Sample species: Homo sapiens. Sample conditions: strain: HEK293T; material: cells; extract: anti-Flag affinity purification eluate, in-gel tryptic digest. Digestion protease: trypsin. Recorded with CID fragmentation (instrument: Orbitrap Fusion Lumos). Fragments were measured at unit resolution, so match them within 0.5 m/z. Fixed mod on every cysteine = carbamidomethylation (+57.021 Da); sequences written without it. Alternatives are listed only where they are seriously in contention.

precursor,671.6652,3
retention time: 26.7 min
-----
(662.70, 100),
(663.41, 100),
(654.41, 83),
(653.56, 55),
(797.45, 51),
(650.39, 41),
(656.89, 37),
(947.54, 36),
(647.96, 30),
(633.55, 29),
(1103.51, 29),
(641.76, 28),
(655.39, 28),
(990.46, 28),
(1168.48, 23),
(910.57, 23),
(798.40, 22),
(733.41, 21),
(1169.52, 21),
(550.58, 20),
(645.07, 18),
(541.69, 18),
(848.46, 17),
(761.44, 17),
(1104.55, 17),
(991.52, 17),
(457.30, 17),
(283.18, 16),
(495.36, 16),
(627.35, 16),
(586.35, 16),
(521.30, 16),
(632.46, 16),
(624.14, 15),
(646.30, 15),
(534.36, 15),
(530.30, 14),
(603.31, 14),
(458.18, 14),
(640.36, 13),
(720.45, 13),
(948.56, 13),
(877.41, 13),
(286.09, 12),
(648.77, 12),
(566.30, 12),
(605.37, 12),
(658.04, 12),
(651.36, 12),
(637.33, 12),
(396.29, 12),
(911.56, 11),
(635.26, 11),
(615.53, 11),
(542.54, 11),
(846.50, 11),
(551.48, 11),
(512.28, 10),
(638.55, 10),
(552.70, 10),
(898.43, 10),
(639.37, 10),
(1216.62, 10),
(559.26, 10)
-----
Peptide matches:
  DRPM[+31.9898]EESLLLFEAM[+15.9949]RK (unlikely, 35%)
Observed mass: 2011.974 Da
Fragment matches: y4 = 521.30, y5 = 650.39, y6 = 797.45, y7 = 910.57, y8(2+) = 512.28, b7 = 877.41, b8 = 990.46, b9 = 1103.51, b10 = 1216.62, y5 M+1 = 651.36, y6 M+1 = 798.40, y7 M+1 = 911.56, b8 M+1 = 991.52, b9 M+1 = 1104.55